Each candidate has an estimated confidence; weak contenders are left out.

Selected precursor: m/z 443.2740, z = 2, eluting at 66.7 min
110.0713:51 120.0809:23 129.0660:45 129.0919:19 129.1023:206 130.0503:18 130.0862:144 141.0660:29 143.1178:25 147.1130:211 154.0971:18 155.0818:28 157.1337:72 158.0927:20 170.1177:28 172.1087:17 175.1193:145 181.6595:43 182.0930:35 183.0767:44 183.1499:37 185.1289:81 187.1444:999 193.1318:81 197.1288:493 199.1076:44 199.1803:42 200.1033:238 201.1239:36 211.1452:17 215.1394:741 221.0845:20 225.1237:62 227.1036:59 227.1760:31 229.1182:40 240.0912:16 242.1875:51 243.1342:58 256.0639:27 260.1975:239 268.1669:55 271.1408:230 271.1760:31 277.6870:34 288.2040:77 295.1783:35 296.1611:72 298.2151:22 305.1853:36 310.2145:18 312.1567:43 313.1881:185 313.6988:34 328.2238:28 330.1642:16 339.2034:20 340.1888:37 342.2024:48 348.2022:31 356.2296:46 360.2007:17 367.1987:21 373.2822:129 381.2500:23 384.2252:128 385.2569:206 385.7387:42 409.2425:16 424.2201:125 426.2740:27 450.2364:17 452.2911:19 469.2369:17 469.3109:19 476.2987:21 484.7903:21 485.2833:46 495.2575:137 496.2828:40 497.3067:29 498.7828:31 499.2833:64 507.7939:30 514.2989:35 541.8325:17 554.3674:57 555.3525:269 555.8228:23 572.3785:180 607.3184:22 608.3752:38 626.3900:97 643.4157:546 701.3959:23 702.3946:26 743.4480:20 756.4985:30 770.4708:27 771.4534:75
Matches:
1. ELAQALLK 0.99
Modified residues: none | Chemical formula: C40H72N10O12 | Matched intensity: 46% | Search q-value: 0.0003 | Observed mass: 884.533 Da | Residues whose order the peaks leave open: Q4-A5
Peak identities:
129.1023 → y1-H2O
130.0862 → y1-NH3
147.1130 → y1
215.1394 → a2
225.1237 → b2-H2O
242.1875 → y2-H2O
243.1342 → b2
260.1975 → y2
271.1408 → internal AQA
296.1611 → b3-H2O
298.2151 → internal ALL
313.1881 → internal LAQ
313.6988 → y6-NH3^2
373.2822 → y3
384.2252 → internal LAQA
424.2201 → b4-H2O
426.2740 → internal QALL
495.2575 → b5-H2O
555.3525 → y5-NH3
572.3785 → y5
626.3900 → y6-NH3
643.4157 → y6
756.4985 → y7

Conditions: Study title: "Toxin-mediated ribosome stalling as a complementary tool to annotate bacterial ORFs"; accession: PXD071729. Species: Mycobacterium tuberculosis H37Rv. Protein cleavage by trypsin. Recorded on Orbitrap Eclipse.